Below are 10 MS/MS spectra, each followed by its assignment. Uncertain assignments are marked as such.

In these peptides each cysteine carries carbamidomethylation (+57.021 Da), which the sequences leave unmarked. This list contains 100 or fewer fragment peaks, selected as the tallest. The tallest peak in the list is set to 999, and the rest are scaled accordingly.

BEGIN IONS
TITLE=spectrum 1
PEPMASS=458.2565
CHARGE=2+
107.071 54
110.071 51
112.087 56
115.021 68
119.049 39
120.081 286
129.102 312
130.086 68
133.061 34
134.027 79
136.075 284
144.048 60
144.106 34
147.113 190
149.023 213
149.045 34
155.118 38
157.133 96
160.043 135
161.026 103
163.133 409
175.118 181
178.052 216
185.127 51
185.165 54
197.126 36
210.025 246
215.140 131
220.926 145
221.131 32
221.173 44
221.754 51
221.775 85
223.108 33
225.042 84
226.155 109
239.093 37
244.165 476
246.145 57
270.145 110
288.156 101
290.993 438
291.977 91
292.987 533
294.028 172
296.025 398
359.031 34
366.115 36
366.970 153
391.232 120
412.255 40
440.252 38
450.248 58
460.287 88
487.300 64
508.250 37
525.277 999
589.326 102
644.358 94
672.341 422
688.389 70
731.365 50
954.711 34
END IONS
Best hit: RVPGDFPK [0.85]
Observed mass: 914.498 Da
Fragment assignments: 112.087 -> imm. R-NH3 | 120.081 -> imm. F | 129.102 -> y1-H2O | 130.086 -> y1-NH3 | 147.113 -> y1 | 226.155 -> y2-H2O | 244.165 -> y2 | 391.232 -> y3 | 508.250 -> b5-NH3 | 525.277 -> b5 | 672.341 -> b6

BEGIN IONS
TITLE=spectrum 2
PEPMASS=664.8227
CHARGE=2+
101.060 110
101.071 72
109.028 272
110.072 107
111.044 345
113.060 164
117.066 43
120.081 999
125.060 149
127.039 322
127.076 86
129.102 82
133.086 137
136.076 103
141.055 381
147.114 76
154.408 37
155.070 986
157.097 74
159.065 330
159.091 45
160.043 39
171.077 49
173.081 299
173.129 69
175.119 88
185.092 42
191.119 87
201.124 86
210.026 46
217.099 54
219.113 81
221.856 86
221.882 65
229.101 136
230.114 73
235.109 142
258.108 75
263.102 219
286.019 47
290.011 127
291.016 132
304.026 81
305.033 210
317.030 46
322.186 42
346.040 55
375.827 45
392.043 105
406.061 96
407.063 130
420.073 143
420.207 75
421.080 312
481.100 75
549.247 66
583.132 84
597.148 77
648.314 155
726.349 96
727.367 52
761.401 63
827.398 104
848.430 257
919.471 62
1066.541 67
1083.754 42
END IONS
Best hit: FDFASLVESGEK [0.99]
Observed mass: 1327.631 Da
Fragment assignments: 120.081 -> imm. F | 129.102 -> y1-H2O | 147.114 -> y1 | 235.109 -> a2 | 263.102 -> b2 | 420.207 -> y4 | 549.247 -> y5 | 648.314 -> y6 | 761.401 -> y7 | 848.430 -> y8 | 919.471 -> y9 | 1066.541 -> y10

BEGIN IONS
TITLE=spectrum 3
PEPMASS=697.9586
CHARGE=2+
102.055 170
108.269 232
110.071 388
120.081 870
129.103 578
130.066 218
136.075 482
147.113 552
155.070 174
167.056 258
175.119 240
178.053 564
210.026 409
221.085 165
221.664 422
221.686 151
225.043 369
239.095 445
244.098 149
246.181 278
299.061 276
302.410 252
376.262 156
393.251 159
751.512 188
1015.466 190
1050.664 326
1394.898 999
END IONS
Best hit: RVVLGLIVAEVVK [0.90]
Observed mass: 1393.903 Da
Fragment assignments: 102.055 -> imm. E | 129.103 -> y1-H2O | 147.113 -> y1 | 246.181 -> y2 | 376.262 -> b7++ | 751.512 -> b7 | 1050.664 -> b10 | 1394.898 -> precursor

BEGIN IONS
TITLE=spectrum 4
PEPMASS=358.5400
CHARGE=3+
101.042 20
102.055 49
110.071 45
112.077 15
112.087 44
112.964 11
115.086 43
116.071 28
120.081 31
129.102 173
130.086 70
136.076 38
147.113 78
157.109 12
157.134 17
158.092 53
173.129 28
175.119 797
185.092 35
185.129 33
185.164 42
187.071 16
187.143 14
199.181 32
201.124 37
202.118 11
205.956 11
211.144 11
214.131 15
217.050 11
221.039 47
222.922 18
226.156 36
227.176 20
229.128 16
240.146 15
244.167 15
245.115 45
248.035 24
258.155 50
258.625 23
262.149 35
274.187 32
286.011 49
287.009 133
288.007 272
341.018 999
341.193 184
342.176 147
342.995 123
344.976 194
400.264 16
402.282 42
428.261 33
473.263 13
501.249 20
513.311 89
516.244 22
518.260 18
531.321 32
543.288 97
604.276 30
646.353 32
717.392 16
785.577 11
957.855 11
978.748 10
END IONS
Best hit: unidentified
Observed mass: 1072.598 Da

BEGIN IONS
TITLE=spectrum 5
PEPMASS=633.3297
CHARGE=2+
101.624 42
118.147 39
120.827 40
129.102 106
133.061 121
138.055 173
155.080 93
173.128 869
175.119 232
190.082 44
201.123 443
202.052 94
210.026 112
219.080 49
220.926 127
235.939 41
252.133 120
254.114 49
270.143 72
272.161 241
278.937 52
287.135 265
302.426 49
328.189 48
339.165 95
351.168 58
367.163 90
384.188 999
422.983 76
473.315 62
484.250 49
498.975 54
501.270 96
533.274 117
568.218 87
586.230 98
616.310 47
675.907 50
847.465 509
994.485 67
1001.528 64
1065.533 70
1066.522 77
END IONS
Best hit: SIAM(+15.99)GSTEGLKR [0.90]
Observed mass: 1264.645 Da
Fragment assignments: 173.128 -> a2 | 175.119 -> y1 | 201.123 -> b2 | 219.080 -> internal-AM(+15.99) | 272.161 -> b3 | 473.315 -> y4 | 501.270 -> y10-CH4SO++ | 533.274 -> y10++ | 847.465 -> y8 | 994.485 -> y9 | 1065.533 -> y10

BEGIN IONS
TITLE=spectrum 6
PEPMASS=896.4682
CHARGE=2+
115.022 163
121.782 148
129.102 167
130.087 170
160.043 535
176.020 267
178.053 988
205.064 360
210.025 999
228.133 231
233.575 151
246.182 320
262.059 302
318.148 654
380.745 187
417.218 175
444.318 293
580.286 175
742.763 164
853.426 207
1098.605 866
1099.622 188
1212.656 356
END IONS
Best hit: IGM(+15.99)VYNPGEANSVVVVK [0.90]
Observed mass: 1790.922 Da
Fragment assignments: 129.102 -> y1-H2O | 130.087 -> y1-NH3 | 246.182 -> y2 | 318.148 -> b3 | 417.218 -> b4 | 444.318 -> y4 | 580.286 -> b5 | 1098.605 -> y11 | 1212.656 -> y12

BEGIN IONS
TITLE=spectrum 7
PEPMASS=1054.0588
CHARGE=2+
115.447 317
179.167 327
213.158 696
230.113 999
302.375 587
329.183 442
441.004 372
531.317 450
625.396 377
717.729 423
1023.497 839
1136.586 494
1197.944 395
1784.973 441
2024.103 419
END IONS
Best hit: VLTQVDMALINTNYALEAK [0.60]
Observed mass: 2106.103 Da
Fragment assignments: 213.158 -> b2 | 329.183 -> y3-H2O | 531.317 -> y5 | 1023.497 -> y9 | 1136.586 -> y10

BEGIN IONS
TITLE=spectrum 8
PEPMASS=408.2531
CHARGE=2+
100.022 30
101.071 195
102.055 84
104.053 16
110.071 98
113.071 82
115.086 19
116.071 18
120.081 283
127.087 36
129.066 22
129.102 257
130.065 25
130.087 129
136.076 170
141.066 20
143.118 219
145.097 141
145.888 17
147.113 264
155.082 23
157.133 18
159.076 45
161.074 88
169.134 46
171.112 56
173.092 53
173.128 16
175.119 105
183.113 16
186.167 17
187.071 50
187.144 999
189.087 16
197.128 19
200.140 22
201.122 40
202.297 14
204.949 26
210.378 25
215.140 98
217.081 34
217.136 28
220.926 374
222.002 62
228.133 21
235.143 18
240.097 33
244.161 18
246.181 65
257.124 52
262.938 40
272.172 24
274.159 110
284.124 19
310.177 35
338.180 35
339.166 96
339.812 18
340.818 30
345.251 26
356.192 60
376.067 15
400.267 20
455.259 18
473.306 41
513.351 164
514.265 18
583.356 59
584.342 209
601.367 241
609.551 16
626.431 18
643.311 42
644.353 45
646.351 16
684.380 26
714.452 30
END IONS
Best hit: TLQQVVK [0.99]
Observed mass: 814.492 Da
Fragment assignments: 101.071 -> imm. Q | 129.102 -> y1-H2O | 130.087 -> y1-NH3 | 147.113 -> y1 | 187.144 -> a2 | 197.128 -> b2-H2O | 215.140 -> b2 | 246.181 -> y2 | 345.251 -> y3 | 356.192 -> internal-QQV | 455.259 -> internal-QQVV | 473.306 -> y4 | 584.342 -> y5-NH3 | 601.367 -> y5 | 714.452 -> y6

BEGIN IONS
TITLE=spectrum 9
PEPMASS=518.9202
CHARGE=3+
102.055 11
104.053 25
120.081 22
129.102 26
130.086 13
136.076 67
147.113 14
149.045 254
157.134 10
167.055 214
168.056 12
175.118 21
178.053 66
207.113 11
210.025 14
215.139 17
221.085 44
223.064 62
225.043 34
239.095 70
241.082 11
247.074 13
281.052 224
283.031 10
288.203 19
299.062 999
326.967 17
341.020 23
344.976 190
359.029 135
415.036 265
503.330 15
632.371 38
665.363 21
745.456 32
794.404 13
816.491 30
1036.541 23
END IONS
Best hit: EEMDAYAIESLKR [0.90]
Observed mass: 1553.739 Da
Fragment assignments: 102.055 -> a1 | 104.053 -> imm. M | 136.076 -> imm. Y | 175.118 -> y1 | 241.082 -> b2-H2O | 503.330 -> y4 | 632.371 -> y5 | 745.456 -> y6 | 816.491 -> y7

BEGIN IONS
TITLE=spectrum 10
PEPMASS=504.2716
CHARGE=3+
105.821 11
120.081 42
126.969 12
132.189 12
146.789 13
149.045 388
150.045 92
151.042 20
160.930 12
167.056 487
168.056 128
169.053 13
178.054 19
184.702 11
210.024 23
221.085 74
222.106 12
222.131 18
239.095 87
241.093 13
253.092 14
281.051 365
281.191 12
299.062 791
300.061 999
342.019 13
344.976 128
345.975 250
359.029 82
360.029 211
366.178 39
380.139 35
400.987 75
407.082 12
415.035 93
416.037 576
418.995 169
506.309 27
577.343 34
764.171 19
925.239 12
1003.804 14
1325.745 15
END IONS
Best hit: DHLPELTQAFLAR [0.90]
Observed mass: 1509.793 Da
Fragment assignments: 120.081 -> imm. F | 253.092 -> b2 | 366.178 -> b3 | 506.309 -> y4 | 577.343 -> y5

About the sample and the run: Protein digestion was performed with trypsin. Acquisition instrument: Orbitrap Fusion. Fragment peaks have been charge-reduced to 1+ wherever their charge could be determined.